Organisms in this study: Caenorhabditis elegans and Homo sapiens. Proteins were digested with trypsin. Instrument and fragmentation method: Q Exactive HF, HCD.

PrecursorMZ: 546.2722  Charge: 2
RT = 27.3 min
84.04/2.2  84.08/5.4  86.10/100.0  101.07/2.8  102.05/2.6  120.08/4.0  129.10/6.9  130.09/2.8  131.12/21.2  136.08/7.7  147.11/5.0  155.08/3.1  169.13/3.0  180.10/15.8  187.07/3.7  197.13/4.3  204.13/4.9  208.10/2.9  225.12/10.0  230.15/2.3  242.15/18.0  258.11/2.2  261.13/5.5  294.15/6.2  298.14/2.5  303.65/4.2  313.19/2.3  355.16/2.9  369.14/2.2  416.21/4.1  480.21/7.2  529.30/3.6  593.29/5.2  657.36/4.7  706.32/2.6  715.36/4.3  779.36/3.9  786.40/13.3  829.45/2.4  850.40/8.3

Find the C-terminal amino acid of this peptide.
Lysine, i.e. K.

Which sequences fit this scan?
IQAGEIGEM(ox)K, near certain, 99%

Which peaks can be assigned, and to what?
* 84.04 = imm(E-H2O)
* 84.08 = imm(K-NH3)
* 86.10 = imm(L/I)
* 101.07 = imm(Q)
* 102.05 = imm(E)
* 129.10 = y1-H2O
* 130.09 = y1-NH3
* 147.11 = y1
* 187.07 = internal GE
* 225.12 = b2-NH3
* 230.15 = y2-CH4SO
* 242.15 = b2
* 258.11 = internal AGE
* 294.15 = y2
* 313.19 = b3
* 416.21 = y4-CH4SO
* 480.21 = y4
* 593.29 = y5
* 715.36 = y7-CH4SO
* 779.36 = y7
* 786.40 = y8-CH4SO
* 850.40 = y8